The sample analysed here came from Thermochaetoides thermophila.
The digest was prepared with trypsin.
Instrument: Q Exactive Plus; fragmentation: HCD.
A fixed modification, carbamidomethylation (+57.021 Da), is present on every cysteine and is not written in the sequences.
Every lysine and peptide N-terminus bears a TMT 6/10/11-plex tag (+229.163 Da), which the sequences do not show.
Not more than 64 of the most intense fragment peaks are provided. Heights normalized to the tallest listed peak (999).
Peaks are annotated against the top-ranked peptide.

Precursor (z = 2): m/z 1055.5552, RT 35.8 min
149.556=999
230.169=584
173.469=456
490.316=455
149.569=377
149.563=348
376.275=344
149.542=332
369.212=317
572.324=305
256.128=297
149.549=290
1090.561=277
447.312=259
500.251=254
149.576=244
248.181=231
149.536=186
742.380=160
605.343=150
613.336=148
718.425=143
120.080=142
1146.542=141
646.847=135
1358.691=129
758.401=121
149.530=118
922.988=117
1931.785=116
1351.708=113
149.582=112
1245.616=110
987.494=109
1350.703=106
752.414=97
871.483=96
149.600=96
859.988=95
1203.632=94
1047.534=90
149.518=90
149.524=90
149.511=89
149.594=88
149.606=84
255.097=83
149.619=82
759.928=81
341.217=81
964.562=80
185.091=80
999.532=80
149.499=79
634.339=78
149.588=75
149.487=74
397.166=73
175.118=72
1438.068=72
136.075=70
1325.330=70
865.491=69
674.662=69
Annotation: [(376.28, "y1 +K"), (490.32, "y2 +N"), (605.34, "y3 +N[Deamidated]"), (752.41, "y4 +F"), (865.49, "y5 +I"), (964.56, "y6 +V"), (572.32, "b3 +LND"), (758.40, "b4 +W"), (871.48, "b5 +I"), (1146.54, "b7 +CD"), (1245.62, "b8 +V"), (1358.69, "b9 +I"), (120.08, "Imm-F"), (230.17, "whole tag")]
Putative peptide: LNDWICDVIFN[Deamidated]NK (confident, 99%)
Monoisotopic mass: 2109.0971 Da | Matched intensity: 25% | Backbone bonds with an ion: 9 of 12 | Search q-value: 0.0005 | Protein match: Carnitine O-acetyltransferase, mitochondrial (CTHT_0034140, G0S646) | Location: 338-350 | Observed mass: 2109.096 Da | Order not fixed by the main ion series: L1-D3, C6-D7